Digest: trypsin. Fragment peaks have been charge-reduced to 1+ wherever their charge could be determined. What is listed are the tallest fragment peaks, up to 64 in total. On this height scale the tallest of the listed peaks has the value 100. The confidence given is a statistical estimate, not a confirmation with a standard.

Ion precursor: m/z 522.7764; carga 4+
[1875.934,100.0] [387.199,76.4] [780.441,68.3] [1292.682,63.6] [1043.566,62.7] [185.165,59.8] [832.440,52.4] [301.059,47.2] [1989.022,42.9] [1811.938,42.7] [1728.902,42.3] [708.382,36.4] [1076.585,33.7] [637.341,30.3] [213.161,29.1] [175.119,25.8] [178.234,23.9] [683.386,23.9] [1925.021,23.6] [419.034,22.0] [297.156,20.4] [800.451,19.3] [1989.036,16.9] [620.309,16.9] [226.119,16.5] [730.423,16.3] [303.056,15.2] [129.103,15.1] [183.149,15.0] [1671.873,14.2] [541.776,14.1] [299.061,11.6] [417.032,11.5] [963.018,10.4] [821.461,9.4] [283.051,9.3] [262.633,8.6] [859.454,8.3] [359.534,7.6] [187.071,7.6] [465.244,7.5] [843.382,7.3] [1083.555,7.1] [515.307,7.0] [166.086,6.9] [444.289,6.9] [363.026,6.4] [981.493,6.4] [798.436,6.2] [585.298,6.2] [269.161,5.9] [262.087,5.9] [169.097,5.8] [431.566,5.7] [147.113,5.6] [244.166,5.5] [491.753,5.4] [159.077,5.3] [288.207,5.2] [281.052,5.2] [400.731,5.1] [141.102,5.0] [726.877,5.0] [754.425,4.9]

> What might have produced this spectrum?
1. VLM(+15.99)GHNKPITC(+57.02)LALHPDR (secure)

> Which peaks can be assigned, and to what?
175.119 [y1], 185.165 [a2], 213.161 [b2], 262.087 [internal TC(+57.02)], 262.633 [y4++], 387.199 [y3], 431.566 [y11+++], 541.776 [y9++], 620.309 [y5-NH3], 637.341 [y5], 708.382 [y6], 821.461 [y7], 981.493 [y8], 1292.682 [y11], 1671.873 [y14], 1728.902 [y15], 1811.938 [y16-CH4SO], 1875.934 [y16], 1925.021 [y17-CH4SO], 1989.022 [y17]

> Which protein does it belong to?
Actin-interacting protein 1 (LOC113501771, A0A7E5WEF2, Trichoplusia ni), residues 320 to 337.

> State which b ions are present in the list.
b2.

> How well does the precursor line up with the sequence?
The calculated value is m/z 522.7765, and the resulting error is -0.2 ppm.